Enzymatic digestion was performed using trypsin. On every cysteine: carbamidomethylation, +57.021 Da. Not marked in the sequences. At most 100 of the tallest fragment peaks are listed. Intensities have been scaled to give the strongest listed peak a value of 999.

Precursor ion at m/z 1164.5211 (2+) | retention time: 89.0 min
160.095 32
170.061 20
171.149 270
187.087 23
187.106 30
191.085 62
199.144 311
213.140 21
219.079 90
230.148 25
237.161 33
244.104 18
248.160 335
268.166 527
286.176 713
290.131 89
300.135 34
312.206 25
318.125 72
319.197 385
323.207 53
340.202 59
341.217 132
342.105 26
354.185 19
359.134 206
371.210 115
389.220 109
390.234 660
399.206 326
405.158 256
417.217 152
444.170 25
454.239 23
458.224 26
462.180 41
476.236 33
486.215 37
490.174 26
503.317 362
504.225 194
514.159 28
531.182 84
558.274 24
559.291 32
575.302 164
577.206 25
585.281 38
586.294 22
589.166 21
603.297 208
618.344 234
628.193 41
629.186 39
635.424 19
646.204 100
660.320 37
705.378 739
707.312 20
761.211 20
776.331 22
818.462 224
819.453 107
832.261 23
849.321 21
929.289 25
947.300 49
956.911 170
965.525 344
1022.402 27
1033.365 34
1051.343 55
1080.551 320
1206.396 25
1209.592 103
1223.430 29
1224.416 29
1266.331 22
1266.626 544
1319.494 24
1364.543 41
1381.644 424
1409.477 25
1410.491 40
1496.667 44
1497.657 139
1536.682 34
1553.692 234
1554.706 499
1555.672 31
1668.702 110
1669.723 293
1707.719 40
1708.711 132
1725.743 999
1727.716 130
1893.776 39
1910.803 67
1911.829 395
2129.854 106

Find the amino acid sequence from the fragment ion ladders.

Precursor record: m/z 1164.5211 | charge 2+ | neutral mass 2327.028 Da.

Series: y; read from: C-terminus; start: water plus a proton (19.018):
y2 248.160: +229.142 = tentatively K + T, order unknown
y3 319.197: +71.037 = A
y4 390.234: +71.037 = A
y5 503.317: +113.083 = L/I
y6 618.344: +115.027 = D
y7 705.378: +87.034 = S
y8 818.462: +113.084 = L/I
y9 965.525: +147.063 = F
y10 1080.551: +115.026 = D
y11 1209.592: +129.041 = E
y12 1266.626: +57.034 = G
y13 1381.644: +115.018 = D
y14 1496.667: +115.023 = D
y15 1553.692: +57.025 = G
y16 1668.702: +115.010 = D
y17 1725.743: +57.041 = G
y18 1911.829: +186.086 = W
Going from the last y ion to the whole peptide (MH+): 416.21 = an unresolved gap

b ladder from the N-terminus, baseline proton = 1.007:
b2 199.144: +198.137 = maybe V + V
b3 286.176: +87.032 = S
b4 417.217: +131.041 = M
b5 603.297: +186.080 = W
b6 660.320: +57.023 = G

That gives [gap 198.137]SMWGDGDDGEDFLSDLAA[gap 229.142]; these steps do not settle the rest. Mass does not tell L from I, so L stands for either.

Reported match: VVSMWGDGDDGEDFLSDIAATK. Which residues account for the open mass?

VV weighs 198.137, for the gap of 198.137.
TK weighs 229.143, for the gap of 229.142.
The whole peptide comes to 2327.026 Da, against 2327.028 measured.

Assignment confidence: confident, 99%
Fragment annotation:
a2: 171.149
VS internal: 187.106
SM-CO internal: 191.085
b2: 199.144
SM internal: 219.079
y2-H2O: 230.148
y2: 248.160
b3-H2O: 268.166
b3: 286.176
MW-CO internal: 290.131
MW internal: 318.125
y3: 319.197
WGD internal: 359.134
a4: 389.220
y4: 390.234
b4-H2O: 399.206
SMW internal: 405.158
b4: 417.217
SMWG internal: 462.180
MWGD internal: 490.174
y5: 503.317
VSMW internal: 504.225
a5: 575.302
b5-H2O: 585.281
b5: 603.297
y6: 618.344
b6: 660.320
y7: 705.378
y8: 818.462
y9: 965.525
y10: 1080.551
y11: 1209.592
y12: 1266.626
y13: 1381.644
y14: 1496.667
y15-NH3: 1536.682
y15: 1553.692
y16: 1668.702
y17-H2O: 1707.719
y17-NH3: 1708.711
y17: 1725.743
y18: 1911.829